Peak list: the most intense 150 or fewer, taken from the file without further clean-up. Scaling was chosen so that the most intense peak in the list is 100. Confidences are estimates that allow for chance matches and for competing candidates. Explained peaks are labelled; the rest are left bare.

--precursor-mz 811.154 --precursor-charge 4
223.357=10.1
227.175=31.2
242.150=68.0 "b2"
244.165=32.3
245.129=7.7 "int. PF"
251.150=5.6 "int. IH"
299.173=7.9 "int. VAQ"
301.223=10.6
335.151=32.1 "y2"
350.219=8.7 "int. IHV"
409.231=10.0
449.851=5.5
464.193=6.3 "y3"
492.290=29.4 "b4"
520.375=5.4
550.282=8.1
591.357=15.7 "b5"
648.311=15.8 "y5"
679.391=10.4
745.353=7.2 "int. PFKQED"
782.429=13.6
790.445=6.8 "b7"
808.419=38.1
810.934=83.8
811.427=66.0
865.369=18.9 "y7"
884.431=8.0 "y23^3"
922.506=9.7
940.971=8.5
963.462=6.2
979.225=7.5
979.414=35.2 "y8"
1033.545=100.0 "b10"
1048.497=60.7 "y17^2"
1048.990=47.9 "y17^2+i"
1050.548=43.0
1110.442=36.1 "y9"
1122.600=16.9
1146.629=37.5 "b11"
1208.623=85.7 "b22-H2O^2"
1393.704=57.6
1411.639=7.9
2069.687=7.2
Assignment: LQIHVAQGGEIPFKQEDLKMNGC[Carbamidomethyl]AIEC[Carbamidomethyl]R, good, 90%
Modified residues: carbamidomethylation on C23 and carbamidomethylation on C27
Molecular formula: C138H225N41O43S3
Bonds covered: 12 of 27
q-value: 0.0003
Measured neutral mass: 3240.587 Da
Order taken from the database: L1-Q2, I3-H4, A6-Q7, G8-E10, P12-K19, G22-C23, A24-I25, C27-R28

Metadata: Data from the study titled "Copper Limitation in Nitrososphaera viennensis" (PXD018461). Derived from Nitrososphaera viennensis EN76. Experimental condition: strain: EN76; material: cells; treatment: copper limitation (TETA chelator); time: 13 days; extract: TRIzol protein extract. Enzyme used for proteolysis: trypsin. The experiment used Q Exactive Plus as its mass spectrometer. Multiply charged fragments may be listed at their singly charged m/z, since the data were charge-deconvoluted.